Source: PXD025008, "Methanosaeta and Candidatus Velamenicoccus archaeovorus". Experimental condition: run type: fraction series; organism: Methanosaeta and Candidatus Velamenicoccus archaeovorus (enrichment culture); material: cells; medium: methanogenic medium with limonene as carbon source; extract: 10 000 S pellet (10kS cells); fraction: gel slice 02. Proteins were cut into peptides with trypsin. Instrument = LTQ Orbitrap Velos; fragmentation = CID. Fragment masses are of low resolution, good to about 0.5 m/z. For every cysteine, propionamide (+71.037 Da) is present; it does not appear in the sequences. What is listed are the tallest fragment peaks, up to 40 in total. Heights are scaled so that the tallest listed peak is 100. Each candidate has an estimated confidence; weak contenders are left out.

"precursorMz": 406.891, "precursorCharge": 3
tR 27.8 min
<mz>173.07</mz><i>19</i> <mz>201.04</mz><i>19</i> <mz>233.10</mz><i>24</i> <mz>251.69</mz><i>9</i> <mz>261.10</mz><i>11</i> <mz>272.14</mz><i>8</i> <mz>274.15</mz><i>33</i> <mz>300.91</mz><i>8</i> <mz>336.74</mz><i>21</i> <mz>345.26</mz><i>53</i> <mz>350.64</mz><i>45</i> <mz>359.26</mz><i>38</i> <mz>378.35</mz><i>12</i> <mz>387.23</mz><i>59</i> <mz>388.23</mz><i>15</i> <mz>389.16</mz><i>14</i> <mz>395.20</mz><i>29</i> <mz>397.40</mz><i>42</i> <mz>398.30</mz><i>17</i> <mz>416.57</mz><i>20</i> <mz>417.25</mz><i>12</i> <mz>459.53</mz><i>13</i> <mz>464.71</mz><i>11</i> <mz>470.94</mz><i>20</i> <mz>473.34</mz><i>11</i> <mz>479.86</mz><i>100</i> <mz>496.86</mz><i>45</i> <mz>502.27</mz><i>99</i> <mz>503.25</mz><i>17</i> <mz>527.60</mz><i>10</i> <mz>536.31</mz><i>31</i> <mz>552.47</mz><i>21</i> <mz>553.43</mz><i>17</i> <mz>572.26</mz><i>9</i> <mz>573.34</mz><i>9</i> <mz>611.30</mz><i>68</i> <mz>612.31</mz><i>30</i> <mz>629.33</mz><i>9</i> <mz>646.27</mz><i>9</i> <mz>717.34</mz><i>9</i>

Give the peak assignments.
  233.10 a2
  251.69 y4(2+)
  261.10 b2
  274.15 y2
  359.26 b6(2+)
  387.23 y3
  388.23 y3 M+1
  416.57 b7(2+)
  417.25 b3
  473.34 b8(2+)
  479.86 y8(2+)
  502.27 y4
  503.25 y4 M+1
  536.31 y9(2+)
  646.27 b5
  717.34 b6

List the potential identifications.
* FIRDNADLVR - very strong

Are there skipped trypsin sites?
Missed sites: 1, after R3.